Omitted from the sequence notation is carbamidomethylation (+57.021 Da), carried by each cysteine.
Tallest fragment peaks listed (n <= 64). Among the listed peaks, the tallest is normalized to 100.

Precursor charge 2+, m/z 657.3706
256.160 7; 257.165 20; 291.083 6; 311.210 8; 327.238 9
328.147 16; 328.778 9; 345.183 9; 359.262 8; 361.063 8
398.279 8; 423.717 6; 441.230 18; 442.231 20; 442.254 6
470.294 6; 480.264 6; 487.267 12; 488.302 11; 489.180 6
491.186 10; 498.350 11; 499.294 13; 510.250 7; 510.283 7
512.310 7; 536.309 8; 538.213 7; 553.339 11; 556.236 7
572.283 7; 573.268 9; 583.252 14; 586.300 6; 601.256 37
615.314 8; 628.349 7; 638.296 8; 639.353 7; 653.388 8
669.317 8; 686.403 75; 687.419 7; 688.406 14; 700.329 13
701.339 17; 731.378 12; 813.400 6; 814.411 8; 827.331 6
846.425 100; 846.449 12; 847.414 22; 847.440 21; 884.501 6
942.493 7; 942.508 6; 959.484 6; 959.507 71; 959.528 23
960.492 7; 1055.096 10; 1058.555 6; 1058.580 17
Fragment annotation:
359.262  y3
488.302  y4
686.403  y6
846.449  y7
423.717  y7 2+
959.528  y8
480.264  y8 2+
1058.580  y9
256.160  b3
628.349  b6
470.294  y4-H2O
942.493  y8-NH3
328.147  int PTE
441.230  int PTEL
Call: AALVLCPTELVK
Chance of being right: 99%
PTMs: only the fixed ones
Formula: C59H104N14O17S
Calculated mass: 1312.7425 Da
Precursor mass error: -12.0 ppm
Bonds covered: 6 of 11
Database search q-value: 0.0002
Specificity: one end was not made by the enzyme

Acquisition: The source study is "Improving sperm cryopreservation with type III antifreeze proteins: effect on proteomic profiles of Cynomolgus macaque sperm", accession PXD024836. Conditions of this sample: organism: Macaca fascicularis; material: sperm. The digesting enzyme was trypsin. The spectra were recorded on timsTOF Pro.